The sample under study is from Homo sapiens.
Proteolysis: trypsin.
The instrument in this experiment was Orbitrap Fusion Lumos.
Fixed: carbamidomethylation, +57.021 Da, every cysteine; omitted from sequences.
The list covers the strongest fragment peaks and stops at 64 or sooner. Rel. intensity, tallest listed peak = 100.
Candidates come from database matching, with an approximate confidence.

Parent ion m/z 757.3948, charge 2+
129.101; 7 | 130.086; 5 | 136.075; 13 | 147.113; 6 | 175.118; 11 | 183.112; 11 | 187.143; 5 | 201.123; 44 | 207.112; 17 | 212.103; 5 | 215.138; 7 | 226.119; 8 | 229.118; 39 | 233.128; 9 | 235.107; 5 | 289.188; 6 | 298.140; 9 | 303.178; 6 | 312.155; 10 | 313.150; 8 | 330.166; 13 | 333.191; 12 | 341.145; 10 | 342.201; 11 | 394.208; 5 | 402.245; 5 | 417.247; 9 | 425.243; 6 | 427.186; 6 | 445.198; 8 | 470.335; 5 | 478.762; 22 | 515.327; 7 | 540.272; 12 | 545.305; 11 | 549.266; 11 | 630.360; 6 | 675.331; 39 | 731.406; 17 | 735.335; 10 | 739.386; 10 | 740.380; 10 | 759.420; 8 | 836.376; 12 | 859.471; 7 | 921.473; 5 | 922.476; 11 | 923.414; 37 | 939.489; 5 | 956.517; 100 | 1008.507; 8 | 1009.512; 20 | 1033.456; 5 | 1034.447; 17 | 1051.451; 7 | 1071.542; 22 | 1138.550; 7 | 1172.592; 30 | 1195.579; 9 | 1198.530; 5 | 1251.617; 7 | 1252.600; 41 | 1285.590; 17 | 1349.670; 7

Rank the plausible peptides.
LDITDPQSVQQAAK
Probability: 99%

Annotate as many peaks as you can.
{"y1-H2O": 129.101, "y1-NH3": 130.086, "y1": 147.113, "IT-CO internal": 187.143, "a2": 201.123, "IT internal": 215.138, "PQ internal": 226.119, "b2": 229.118, "y3": 289.188, "DIT-H2O internal": 312.155, "PQS internal": 313.150, "DIT internal": 330.166, "DPQ internal": 341.145, "b3": 342.201, "y4": 417.247, "b4-H2O": 425.243, "y9²⁺": 478.762, "b5-H2O": 540.272, "y5": 545.305, "y7": 731.406, "y8": 859.471, "y9-NH3": 939.489, "y9": 956.517, "y10": 1071.542, "y11": 1172.592, "b13-H2O": 1349.670}